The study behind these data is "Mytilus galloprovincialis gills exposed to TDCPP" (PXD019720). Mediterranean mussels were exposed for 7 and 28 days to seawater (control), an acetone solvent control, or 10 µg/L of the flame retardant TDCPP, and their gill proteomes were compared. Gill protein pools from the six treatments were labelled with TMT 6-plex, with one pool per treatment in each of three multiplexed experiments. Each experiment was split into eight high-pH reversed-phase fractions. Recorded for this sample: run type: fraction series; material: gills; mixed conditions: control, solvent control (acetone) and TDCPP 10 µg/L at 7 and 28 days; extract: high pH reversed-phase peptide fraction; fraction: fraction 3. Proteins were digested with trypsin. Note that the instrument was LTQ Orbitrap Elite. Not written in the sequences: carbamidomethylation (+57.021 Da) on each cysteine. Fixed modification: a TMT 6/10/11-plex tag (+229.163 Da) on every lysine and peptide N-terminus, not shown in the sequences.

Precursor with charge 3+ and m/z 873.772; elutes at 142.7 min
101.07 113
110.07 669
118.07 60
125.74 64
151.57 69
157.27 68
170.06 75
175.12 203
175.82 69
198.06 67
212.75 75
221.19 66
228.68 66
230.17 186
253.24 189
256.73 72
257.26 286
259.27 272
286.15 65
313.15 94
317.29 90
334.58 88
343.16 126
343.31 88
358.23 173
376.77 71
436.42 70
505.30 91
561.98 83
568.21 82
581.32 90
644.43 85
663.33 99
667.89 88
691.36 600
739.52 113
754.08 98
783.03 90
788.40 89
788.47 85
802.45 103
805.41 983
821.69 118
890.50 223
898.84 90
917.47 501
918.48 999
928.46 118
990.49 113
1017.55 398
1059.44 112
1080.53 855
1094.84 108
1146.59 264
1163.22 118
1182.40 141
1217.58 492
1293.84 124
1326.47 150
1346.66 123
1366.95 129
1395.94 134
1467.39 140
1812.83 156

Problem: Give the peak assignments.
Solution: 175.12 -> y1 | 917.47 -> y8 | 1080.53 -> y9 | 1217.58 -> y10 | 358.23 -> b1 | 505.30 -> b2 | 691.36 -> b4 | 805.41 -> b5 | 918.48 -> b6 | 1017.55 -> b7 | 1146.59 -> b8 | 928.46 -> b14-NH3++ | 890.50 -> a6 | 343.16 -> internal DNL | 101.07 -> Q immonium | 110.07 -> H immonium | 230.17 -> whole tag

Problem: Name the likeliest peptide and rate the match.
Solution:
  QFADNLVEQQHYAVNEITDR, probability 0.99

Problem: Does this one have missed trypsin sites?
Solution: No missed cleavages.

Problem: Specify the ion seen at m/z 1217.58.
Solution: m/z 1217.58 represents y10, namely the last 10 residues (HYAVNEITDR), charge 1+.

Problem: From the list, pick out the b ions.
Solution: b1, b2, b4, b5, b6, b7 and b8.